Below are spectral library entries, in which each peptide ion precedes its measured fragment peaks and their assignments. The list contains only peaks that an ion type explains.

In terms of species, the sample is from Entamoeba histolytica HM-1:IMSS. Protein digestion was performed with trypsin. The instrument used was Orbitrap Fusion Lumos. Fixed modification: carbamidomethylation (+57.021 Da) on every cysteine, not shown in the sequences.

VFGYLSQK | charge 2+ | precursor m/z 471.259
> 101.071[117] <immonium Q>
> 120.081[1000] <immonium F>
> 129.102[313] <y1-H2O>
> 130.086[125] <y1-NH3>
> 136.076[446] <immonium Y>
> 147.113[238] <y1>
> 173.128[70] <int. LS-CO>
> 201.123[238] <int. LS>
> 205.097[32] <int. FG>
> 216.098[43] <int. SQ>
> 219.149[396] <a2>
> 221.092[68] <int. GY>
> 247.144[91] <b2>
> 257.161[49] <y2-H2O>
> 258.145[86] <y2-NH3>
> 275.171[60] <y2>
> 304.165[35] <b3>
> 334.176[55] <int. GYL>
> 362.204[193] <y3>
> 368.161[46] <int. FGY>
> 475.287[87] <y4>
> 638.349[57] <y5>
> 695.371[414] <y6>
> 842.439[208] <y7>
Estimated confidence: 99%

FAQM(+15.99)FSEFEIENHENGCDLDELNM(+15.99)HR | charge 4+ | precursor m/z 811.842
> 235.108[210] <int. FS>
> 243.134[150] <int. EI>
> 245.077[166] <int. DE>
> 249.123[210] <int. EF-CO>
> 267.116[571] <int. M(+15.99)F-CO>
> 276.101[272] <int. QM(+15.99)>
> 277.119[375] <int. EF>
> 295.111[417] <int. M(+15.99)F>
> 312.178[422] <y2>
> 343.673[217] <y5 2+>
> 346.140[280] <int. FSE-H2O>
> 347.171[909] <b3>
> 364.152[305] <int. FSE>
> 399.189[194] <y6-H2O 2+>
> 408.195[303] <y6 2+>
> 459.214[265] <y3>
> 465.710[216] <y7 2+>
> 494.208[366] <b4>
> 509.258[552] <y4-CH4SO>
> 522.250[208] <y8 2+>
> 573.256[900] <y4>
> 622.342[321] <y5-CH4SO>
> 641.277[151] <b5>
> 686.340[662] <y5>
> 751.383[373] <y6-CH4SO>
> 796.672[203] <y19 3+>
> 815.382[724] <y6>
> 866.412[646] <y7-CH4SO>
> 868.698[155] <y21 3+>
> 930.409[1000] <y7>
> 935.383[291] <b15 2+>
> 979.499[156] <y8-CH4SO>
> 991.389[187] <y16-NH3 2+>
> 999.905[381] <y16 2+>
> 1004.411[158] <b8>
> 1024.446[199] <y17-CH4SO 2+>
> 1043.496[291] <y8>
> 1056.451[340] <y17 2+>
> 1112.458[176] <y18-NH3 2+>
> 1120.967[252] <y18 2+>
> 1158.526[191] <y9>
> 1194.502[266] <y19 2+>
> 1270.543[159] <y21-CH4SO 2+>
> 1302.537[305] <y21 2+>
> 1489.618[169] <b12>
Estimated confidence: 99%